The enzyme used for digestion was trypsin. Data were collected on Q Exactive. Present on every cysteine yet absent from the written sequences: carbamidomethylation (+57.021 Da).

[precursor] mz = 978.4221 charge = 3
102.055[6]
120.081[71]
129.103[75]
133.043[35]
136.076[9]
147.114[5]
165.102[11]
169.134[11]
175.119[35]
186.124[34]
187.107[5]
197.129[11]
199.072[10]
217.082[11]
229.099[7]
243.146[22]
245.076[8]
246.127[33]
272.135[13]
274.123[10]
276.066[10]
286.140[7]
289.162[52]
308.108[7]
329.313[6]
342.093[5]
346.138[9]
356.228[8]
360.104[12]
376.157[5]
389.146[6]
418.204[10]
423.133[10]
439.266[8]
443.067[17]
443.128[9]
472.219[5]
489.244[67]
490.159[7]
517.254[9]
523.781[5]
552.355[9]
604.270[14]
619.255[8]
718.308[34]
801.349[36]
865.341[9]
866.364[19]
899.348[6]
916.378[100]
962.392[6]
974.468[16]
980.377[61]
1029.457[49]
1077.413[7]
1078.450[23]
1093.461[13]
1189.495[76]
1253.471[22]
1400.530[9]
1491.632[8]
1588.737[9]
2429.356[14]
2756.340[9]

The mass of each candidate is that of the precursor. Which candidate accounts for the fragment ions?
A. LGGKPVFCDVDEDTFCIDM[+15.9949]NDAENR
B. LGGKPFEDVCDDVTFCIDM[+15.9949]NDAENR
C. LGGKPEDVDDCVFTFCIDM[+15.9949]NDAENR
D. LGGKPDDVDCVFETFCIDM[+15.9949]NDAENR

Answer: A (LGGKPVFCDVDEDTFCIDM[+15.9949]NDAENR). Ion matches (b and y): 14 for A, 12 for B, 12 for C and 12 for D.

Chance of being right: 99%
Annotation:
102.055 → Imm-E
120.081 → Imm-F
133.043 → Imm-C(cam)
175.119 → y1
243.146 → internal GGK
272.135 → y2-NH3
289.162 → y2
342.093 → internal DED-H2O
356.228 → b4
360.104 → internal DED
376.157 → internal IDM[+15.9949]
389.146 → internal CID
418.204 → y3
423.133 → internal FCD
472.219 → y4-NH3
489.244 → y4
490.159 → internal CDVD
552.355 → b6
604.270 → y5
619.255 → internal PVFCD
718.308 → y6
801.349 → y7-CH4SO
865.341 → y7
916.378 → y8-CH4SO
974.468 → b9
980.377 → y8
1029.457 → y9-CH4SO
1093.461 → y9
1189.495 → y10-CH4SO
1253.471 → y10
1400.530 → y11